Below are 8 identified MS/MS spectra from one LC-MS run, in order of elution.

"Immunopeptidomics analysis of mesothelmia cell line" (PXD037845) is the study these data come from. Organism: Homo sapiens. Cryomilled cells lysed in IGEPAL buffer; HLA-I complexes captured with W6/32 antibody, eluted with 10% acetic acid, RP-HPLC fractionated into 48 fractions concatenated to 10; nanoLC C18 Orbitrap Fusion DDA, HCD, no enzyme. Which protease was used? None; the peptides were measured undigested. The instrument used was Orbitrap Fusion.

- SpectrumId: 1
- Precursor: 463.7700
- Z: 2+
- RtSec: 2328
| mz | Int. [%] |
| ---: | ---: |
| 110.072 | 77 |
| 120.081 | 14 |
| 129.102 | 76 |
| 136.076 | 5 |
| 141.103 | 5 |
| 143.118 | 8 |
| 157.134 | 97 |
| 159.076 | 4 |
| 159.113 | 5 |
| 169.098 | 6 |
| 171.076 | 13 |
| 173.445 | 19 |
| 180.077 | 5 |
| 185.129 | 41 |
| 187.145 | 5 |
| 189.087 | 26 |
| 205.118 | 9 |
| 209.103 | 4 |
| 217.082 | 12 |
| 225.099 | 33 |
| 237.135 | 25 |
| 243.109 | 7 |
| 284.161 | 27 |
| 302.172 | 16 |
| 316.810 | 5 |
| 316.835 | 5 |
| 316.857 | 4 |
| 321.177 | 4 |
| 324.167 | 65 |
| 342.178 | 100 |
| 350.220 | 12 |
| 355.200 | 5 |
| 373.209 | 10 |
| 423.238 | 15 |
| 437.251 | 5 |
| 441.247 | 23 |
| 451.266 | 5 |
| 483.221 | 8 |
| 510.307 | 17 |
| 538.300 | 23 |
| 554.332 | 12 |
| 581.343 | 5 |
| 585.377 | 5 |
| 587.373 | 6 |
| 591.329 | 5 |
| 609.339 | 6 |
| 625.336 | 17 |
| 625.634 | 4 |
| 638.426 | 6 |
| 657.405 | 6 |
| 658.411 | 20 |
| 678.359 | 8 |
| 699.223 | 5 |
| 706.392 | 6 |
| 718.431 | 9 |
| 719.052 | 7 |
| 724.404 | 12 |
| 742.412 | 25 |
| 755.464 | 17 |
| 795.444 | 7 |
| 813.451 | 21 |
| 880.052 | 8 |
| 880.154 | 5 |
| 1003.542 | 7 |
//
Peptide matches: {"LASTLVHSV": "high"}
Mods: none
Chemical formula: C41H71N11O13
Order not fixed by the main ion series: S3-T4, S8-V9
Marked peaks:
ion	m/z
H immonium	110.072
a(2)	157.134
int AS	159.076
int ST-H2O	171.076
b(2)	185.129
int ST	189.087
y(2)	205.118
int HS	225.099
int VH	237.135
int STL-H2O	284.161
int STL	302.172
y(3)-H2O	324.167
y(3)	342.178
int LVH	350.220
b(4)-H2O	355.200
b(4)	373.209
y(4)-H2O	423.238
int LVHS	437.251
y(4)	441.247
int TLVH	451.266
y(5)	554.332
y(7)-H2O	724.404
y(7)	742.412
y(8)-H2O	795.444
y(8)	813.451

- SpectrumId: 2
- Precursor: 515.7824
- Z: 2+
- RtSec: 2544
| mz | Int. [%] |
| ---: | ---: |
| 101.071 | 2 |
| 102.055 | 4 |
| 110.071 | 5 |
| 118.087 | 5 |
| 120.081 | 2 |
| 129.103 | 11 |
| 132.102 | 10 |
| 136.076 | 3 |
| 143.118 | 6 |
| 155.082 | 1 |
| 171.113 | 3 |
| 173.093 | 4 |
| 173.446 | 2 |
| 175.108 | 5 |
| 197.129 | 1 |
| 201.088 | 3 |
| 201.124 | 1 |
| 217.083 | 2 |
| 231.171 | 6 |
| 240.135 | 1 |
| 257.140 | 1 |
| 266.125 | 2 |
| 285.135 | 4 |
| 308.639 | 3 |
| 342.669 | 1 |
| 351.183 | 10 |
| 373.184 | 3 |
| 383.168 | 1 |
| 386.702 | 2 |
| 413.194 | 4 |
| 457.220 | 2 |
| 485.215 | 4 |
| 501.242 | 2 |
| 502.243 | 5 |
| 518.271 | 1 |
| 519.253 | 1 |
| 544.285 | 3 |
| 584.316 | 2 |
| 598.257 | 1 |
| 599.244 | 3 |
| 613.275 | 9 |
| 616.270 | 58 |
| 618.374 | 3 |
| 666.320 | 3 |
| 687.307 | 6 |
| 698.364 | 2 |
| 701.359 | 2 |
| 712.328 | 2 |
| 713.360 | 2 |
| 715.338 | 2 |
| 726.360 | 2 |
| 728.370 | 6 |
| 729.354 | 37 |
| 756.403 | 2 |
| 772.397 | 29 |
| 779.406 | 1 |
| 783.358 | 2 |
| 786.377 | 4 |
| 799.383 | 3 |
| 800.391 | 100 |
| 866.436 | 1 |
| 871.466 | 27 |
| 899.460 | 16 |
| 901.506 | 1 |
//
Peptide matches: {"SERQDIAVI": "high"}
Mods: none
Chemical formula: C43H75N13O16
Order not fixed by the main ion series: S1-E2
Marked peaks:
ion	m/z
Q immonium	101.071
E immonium	102.055
y(1)	132.102
int AV-CO	143.118
int AV	171.113
b(2)	217.083
y(2)	231.171
b(5)^2	308.639
b(3)	373.184
b(4)	501.242
b(5)-H2O	598.257
b(5)-NH3	599.244
b(5)	616.270
a(6)	701.359
b(6)-NH3	712.328
b(6)	729.354
a(7)	772.397
b(7)-NH3	783.358
b(7)	800.391
a(8)	871.466
b(8)	899.460

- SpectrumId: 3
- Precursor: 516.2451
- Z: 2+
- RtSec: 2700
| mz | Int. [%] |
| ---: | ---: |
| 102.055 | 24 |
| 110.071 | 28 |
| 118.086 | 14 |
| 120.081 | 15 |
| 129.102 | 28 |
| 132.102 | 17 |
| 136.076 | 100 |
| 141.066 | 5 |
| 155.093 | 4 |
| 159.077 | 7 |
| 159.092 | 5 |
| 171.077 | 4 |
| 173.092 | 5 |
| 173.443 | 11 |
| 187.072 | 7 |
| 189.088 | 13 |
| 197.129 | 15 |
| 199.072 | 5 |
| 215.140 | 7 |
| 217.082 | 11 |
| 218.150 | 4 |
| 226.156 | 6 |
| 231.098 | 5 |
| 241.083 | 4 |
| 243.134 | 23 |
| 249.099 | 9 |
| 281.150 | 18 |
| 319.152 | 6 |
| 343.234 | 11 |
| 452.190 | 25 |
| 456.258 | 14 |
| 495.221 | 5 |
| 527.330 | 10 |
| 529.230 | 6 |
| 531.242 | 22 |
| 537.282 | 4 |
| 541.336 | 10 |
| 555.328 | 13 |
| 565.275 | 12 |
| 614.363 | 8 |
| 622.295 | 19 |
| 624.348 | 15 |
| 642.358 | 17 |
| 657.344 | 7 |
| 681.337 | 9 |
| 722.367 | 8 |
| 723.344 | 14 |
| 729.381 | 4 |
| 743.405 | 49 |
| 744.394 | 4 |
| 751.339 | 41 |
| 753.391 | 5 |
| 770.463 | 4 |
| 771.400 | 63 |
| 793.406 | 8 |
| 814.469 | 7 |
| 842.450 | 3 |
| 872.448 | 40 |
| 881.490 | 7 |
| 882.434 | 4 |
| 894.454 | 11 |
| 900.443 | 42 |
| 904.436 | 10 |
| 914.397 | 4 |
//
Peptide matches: {"HQADIGEYV": "high"}
Mods: none
Chemical formula: C45H66N12O16
Order not fixed by the main ion series: H1-D4
Marked peaks:
ion	m/z
E immonium	102.055
H immonium	110.071
y(1)	118.086
Y immonium	136.076
b(2)-NH3	249.099
y(2)	281.150
b(3)-H2O	319.152
b(4)	452.190
a(5)	537.282
b(5)	565.275
b(6)	622.295
a(7)	723.344
b(7)	751.339
b(8)	914.397

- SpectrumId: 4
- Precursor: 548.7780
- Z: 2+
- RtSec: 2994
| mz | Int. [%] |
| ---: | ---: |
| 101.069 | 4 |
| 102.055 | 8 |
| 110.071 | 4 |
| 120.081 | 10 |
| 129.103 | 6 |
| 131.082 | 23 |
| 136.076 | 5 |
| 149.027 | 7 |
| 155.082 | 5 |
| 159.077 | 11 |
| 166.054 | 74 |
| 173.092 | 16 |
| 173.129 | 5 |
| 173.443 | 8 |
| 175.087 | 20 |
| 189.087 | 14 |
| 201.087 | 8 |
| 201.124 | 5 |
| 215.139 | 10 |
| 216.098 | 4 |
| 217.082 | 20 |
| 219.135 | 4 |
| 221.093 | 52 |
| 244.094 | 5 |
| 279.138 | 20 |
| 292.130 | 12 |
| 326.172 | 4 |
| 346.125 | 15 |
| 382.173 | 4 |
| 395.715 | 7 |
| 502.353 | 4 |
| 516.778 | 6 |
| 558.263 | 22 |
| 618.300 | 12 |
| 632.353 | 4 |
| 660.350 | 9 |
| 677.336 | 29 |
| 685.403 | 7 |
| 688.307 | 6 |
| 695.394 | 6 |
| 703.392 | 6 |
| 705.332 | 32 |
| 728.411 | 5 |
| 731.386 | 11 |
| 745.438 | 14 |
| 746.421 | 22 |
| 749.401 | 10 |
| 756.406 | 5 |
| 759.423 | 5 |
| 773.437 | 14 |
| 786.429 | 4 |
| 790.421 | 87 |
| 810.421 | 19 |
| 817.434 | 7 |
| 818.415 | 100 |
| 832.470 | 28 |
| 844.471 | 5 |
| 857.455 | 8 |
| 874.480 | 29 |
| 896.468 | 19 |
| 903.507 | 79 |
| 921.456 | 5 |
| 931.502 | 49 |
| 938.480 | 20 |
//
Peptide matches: {"SAQDRFLIM[Oxidation]": "high"}
Mods: oxidation on M9
Chemical formula: C47H77N13O15S
Order not fixed by the main ion series: S1-A2
Marked peaks:
ion	m/z
y(1)-CH4SO	102.055
F immonium	120.081
a(2)	131.082
b(2)	159.077
y(1)	166.054
y(2)-CH4SO	215.139
y(2)	279.138
parent-CH4SO^2	516.778
b(5)	558.263
a(6)	677.336
b(6)-NH3	688.307
y(5)	695.394
b(6)	705.332
y(6)-CH4SO	746.421
a(7)	790.421
y(6)	810.421
b(7)	818.415
y(7)-CH4SO	874.480
a(8)	903.507
y(7)-NH3	921.456
b(8)	931.502
y(7)	938.480

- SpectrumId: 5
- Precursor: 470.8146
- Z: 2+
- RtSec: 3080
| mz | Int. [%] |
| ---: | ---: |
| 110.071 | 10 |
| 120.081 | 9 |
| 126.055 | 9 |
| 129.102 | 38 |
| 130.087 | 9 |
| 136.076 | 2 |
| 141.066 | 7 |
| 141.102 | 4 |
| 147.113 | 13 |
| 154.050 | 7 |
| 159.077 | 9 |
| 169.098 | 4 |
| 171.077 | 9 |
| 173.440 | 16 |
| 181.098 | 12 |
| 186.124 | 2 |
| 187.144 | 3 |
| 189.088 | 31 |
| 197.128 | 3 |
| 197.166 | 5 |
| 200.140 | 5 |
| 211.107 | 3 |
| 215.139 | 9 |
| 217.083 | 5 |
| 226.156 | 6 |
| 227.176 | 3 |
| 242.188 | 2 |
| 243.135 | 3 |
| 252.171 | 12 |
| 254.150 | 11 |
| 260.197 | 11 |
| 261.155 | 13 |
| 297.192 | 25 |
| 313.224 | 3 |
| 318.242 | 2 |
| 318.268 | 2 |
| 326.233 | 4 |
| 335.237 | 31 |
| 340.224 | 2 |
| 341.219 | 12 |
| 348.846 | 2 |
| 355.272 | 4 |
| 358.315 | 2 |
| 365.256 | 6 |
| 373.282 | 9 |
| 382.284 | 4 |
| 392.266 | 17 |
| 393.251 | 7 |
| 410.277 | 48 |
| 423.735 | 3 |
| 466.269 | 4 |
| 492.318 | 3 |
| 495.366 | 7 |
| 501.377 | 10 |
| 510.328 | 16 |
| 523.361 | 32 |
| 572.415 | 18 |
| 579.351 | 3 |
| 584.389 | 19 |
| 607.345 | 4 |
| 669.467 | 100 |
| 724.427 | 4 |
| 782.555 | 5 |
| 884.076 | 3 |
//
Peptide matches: {"GTLPAKLLK": "high"}
Mods: none
Chemical formula: C44H81N11O11
Order not fixed by the main ion series: G1-T2
Marked peaks:
ion	m/z
y(1)-H2O	129.102
y(1)-NH3	130.087
b(2)-H2O	141.066
y(1)	147.113
b(2)	159.077
y(2)-H2O	242.188
b(3)-H2O	254.150
y(2)	260.197
int PAK	297.192
int AKL	313.224
y(6)^2	335.237
b(7)^2	341.219
y(3)-H2O	355.272
y(3)	373.282
int LPAK	410.277
y(4)	501.377
int PAKLL	523.361
y(5)	572.415
y(6)	669.467
y(7)	782.555

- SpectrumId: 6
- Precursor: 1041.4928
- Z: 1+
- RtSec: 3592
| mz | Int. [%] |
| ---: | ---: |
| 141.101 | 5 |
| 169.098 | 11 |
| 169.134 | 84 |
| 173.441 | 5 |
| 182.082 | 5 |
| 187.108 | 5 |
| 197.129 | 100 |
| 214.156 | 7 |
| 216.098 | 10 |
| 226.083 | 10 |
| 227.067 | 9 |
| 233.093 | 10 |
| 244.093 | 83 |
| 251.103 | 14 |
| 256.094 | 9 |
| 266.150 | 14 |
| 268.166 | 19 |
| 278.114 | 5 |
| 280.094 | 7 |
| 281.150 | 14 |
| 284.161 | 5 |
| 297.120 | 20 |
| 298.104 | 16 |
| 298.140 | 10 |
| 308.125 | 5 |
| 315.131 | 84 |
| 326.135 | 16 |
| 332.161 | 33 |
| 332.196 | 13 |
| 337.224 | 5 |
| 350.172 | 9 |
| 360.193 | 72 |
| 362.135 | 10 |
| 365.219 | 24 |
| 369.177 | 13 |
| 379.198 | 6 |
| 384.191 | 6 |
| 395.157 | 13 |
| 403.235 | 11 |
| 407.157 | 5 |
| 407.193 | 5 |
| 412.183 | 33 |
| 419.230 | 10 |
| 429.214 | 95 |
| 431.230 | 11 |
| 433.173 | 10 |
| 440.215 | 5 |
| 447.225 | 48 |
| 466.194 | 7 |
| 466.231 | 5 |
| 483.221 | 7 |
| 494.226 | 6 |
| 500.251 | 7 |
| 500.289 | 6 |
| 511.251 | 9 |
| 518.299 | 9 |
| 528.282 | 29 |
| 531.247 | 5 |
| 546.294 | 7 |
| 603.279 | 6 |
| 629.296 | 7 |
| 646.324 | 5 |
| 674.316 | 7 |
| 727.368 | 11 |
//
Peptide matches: {"NEAPVYSVY": "high"}
Mods: none
Chemical formula: C48H68N10O16
Order not fixed by the main ion series: N1-E2
Marked peaks:
ion	m/z
y(1)	182.082
a(2)	216.098
b(2)	244.093
int APV	268.166
y(2)	281.150
int EAP	298.140
b(3)	315.131
y(3)-H2O	350.172
int PVY	360.193
a(4)	384.191
b(4)-NH3	395.157
b(4)	412.183
int APVY	431.230
int PVYS	447.225
b(5)-NH3	494.226
b(5)	511.251
y(4)	531.247
int PVYSV	546.294
a(6)	646.324
b(6)	674.316
y(6)	727.368

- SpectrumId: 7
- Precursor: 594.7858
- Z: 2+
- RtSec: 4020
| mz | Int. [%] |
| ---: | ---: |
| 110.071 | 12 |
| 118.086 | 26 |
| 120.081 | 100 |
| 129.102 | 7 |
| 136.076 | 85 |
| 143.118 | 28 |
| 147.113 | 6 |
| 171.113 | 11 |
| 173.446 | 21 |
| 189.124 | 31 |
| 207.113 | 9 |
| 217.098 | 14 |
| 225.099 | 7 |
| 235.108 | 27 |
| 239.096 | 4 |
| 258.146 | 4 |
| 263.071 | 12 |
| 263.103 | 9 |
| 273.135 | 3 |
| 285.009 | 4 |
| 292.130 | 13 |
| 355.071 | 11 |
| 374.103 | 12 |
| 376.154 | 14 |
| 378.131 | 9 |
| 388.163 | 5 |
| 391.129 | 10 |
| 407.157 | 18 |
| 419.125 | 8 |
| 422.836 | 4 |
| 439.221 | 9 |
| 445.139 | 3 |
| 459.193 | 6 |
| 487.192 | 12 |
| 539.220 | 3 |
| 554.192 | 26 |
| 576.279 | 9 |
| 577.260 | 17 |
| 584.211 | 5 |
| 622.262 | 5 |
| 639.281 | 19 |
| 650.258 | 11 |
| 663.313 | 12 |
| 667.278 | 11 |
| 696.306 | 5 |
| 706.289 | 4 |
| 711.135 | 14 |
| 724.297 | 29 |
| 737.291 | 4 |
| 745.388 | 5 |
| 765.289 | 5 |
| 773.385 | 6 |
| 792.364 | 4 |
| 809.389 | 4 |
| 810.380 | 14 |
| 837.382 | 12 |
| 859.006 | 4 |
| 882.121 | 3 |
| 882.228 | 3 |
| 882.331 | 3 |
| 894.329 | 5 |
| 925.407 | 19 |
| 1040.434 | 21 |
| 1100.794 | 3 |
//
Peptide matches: {"AVYQDM[Oxidation]IYAV": "high"}
Mods: oxidation on M6
Chemical formula: C54H81N11O17S
Order not fixed by the main ion series: A1-V2, Y3-D5
Marked peaks:
ion	m/z
y(1)	118.086
Y immonium	136.076
a(2)	143.118
b(2)	171.113
y(2)	189.124
int DM[Oxidation]I	376.154
int QDM[Oxidation]	391.129
int YQD	407.157
int DM[Oxidation]IY	539.220
int YQDM[Oxidation]	554.192
b(5)	577.260
a(6)	696.306
b(6)-H2O	706.289
b(6)	724.297
b(7)-CH4SO	773.385
a(7)	809.389
b(7)	837.382
Probably co-isolated: FDDFSHYEK (2+, m/z 594.26): y(1) 147.113, b(2) 263.103, b(3) 378.131, y(3) 439.221, y(4) 576.279, y(5) 663.313, y(6) 810.380, y(7) 925.407, y(8) 1040.434

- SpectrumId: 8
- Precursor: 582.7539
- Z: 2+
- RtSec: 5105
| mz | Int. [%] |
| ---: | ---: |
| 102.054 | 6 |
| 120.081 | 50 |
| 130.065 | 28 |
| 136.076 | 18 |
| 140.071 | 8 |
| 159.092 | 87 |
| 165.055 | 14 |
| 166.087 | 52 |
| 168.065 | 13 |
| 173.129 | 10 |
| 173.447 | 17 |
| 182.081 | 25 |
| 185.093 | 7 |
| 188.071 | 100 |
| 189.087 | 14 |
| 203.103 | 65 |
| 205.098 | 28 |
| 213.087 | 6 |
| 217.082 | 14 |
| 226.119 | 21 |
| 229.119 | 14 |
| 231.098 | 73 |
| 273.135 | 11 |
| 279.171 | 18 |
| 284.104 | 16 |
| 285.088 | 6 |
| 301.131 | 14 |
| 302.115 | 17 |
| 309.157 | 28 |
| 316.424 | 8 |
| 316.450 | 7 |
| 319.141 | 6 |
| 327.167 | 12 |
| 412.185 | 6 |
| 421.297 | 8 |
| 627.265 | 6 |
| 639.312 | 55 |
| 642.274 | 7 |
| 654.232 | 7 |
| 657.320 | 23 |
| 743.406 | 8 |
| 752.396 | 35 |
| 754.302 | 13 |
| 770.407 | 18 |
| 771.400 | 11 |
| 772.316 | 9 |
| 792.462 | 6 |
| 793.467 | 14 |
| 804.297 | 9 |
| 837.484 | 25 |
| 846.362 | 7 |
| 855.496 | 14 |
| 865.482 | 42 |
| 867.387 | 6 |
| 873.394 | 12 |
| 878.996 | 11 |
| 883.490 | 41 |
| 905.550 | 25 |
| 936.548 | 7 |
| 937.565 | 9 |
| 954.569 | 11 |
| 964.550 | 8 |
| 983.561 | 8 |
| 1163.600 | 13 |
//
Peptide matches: {"TELDSNWNW": "fairly high"}
Mods: none
Chemical formula: C52H69N13O18
Order not fixed by the main ion series: T1-E2, L3-W7
Marked peaks:
ion	m/z
E immonium	102.054
W immonium	159.092
a(2)	203.103
y(1)	205.098
b(2)-H2O	213.087
b(2)	231.098
y(2)-H2O	301.131
y(2)-NH3	302.115
y(2)	319.141
b(6)-H2O	642.274
y(6)-NH3	804.297
b(7)	846.362
Probably co-isolated: EELERILVY (2+, m/z 582.32): y(1) 182.081, b(5) 657.320, b(6) 770.407, y(6) 792.462, b(7) 883.490, y(7) 905.550